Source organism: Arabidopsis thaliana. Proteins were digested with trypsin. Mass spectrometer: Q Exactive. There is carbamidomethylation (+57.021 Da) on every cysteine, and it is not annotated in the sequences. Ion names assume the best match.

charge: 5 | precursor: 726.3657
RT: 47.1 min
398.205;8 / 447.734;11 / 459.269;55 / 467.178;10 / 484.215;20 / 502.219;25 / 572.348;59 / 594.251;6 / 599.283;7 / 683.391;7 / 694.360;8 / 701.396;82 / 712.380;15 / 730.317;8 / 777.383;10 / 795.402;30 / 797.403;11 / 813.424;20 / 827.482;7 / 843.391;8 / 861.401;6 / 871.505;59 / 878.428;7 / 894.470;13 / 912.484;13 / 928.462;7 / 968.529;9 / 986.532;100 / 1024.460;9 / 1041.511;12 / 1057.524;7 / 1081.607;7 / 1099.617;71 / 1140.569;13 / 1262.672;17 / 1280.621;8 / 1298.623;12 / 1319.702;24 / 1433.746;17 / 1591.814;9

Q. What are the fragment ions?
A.
ion	m/z
y4	459.269
b5-H2O	484.215
y5	572.348
b6	599.283
y6-H2O	683.391
b7-H2O	694.360
y6	701.396
b8-H2O	795.402
b8	813.424
y8	871.505
b9-H2O	894.470
b9	912.484
y17²⁺	928.462
y9-H2O	968.529
y9	986.532
b10	1041.511
y10-H2O	1081.607
y10	1099.617
y11	1262.672
b12-H2O	1280.621
b12	1298.623
y12	1319.702
y13	1433.746
y15	1591.814

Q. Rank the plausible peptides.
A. QSQSAPLTVEEQIM[+15.9949]TIYTGTNGYLDGLEIGQVR
Confidence: 0.98

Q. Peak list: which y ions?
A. y4, y5, y6, y8, y9, y10, y11, y12, y13, y15 and y17.